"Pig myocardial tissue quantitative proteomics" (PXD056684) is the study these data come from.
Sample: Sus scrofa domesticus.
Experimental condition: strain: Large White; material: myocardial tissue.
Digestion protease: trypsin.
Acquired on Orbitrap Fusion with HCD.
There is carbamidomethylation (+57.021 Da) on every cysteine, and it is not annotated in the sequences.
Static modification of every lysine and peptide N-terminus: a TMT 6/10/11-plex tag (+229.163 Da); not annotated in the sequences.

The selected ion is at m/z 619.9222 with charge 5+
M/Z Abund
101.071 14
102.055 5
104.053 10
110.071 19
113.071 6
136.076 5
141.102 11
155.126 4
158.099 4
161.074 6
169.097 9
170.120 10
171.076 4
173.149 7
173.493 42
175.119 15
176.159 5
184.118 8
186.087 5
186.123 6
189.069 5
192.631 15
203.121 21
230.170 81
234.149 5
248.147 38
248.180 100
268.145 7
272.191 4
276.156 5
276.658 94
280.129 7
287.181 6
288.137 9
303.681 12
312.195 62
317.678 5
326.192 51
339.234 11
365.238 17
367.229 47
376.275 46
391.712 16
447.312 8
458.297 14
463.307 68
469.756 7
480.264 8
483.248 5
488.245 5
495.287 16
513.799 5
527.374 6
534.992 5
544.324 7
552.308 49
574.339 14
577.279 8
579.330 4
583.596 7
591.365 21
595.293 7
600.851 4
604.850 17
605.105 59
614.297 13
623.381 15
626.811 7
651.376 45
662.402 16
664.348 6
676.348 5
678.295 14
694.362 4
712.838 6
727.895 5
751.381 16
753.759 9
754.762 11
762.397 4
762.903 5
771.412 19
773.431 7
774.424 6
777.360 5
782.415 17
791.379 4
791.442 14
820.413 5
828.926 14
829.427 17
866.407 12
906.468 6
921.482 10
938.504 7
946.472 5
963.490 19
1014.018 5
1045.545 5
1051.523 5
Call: HPGIM[Oxidation]VGM[Oxidation]DQKDAYVGDEAQSK, highly likely
Mods: oxidation on M5 and oxidation on M8 | Monoisotopic mass: 3094.5672 Da | Precursor error: +2.4 ppm | Share of listed intensity explained: 28% | Bonds covered: 8 of 21 | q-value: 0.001 | Protein match: Actin, cytoplasmic 1 (A0A8D1B3M0)
Ions assigned: y1 376.275 | y2 463.307 | y3 591.365 | y4 662.402 | y5 791.442 | y6 906.468 | y7 963.490 | b1 367.229 | b1(2+) 184.118 | y3-NH3 574.339 | y3-H2O(2+) 287.181 | y5-H2O 773.431 | y5-NH3 774.424 | y7-NH3 946.472 | a1 339.234 | internal-KDA 544.324 | imm(Q) 101.071 | imm(E) 102.055 | imm(M) 104.053 | imm(H) 110.071 | imm(Y) 136.076 | tag ion 230.170